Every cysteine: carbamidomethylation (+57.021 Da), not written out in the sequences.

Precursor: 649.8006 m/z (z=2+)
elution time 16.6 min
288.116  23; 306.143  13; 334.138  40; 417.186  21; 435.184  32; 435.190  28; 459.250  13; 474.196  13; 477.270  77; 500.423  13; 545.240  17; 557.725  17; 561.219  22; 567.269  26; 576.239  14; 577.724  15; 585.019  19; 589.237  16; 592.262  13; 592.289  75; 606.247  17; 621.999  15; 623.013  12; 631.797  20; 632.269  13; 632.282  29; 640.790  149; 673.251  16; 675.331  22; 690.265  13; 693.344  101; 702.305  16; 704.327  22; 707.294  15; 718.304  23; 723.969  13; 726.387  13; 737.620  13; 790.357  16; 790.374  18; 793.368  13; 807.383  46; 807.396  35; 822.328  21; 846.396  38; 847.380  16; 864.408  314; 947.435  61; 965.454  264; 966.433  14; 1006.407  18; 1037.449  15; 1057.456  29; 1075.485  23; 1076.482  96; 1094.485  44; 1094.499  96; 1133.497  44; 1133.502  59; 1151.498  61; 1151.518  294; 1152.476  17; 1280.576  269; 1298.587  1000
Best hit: FGETGNTDSKDK
Posterior probability: 99%
Mods: none
Formula: C53H83N15O23
Calculated monoisotopic mass: 1297.5786 Da
Mass error: +6.2 ppm
Bonds covered: 10 of 11
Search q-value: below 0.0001
Peak assignments:
  306.143 a3
  334.138 b3
  435.190 b4
  459.250 y4-H2O
  474.196 b5-H2O
  477.270 y4
  589.237 b6-NH3
  592.289 y5
  606.247 b6
  640.790 precursor-H2O^2
  675.331 y6-H2O
  690.265 b7-NH3
  693.344 y6
  707.294 b7
  790.357 y7-NH3
  807.383 y7
  822.328 b8
  846.396 y8-H2O
  847.380 y8-NH3
  864.408 y8
  947.435 y9-H2O
  965.454 y9
  1037.449 b10
  1076.482 y10-H2O
  1094.499 y10
  1133.502 y11-H2O
  1151.518 y11
  1152.476 b11
  1298.587 precursor

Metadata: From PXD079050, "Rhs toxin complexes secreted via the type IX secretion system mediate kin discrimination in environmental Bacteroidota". The sample was prepared from Chryseobacterium nematophagum. Sample conditions: material: culture supernatant (secreted proteins); genotype: wild type; time: overnight culture; extract: TCA precipitation. Enzyme: trypsin. Analysis was carried out on timsTOF HT.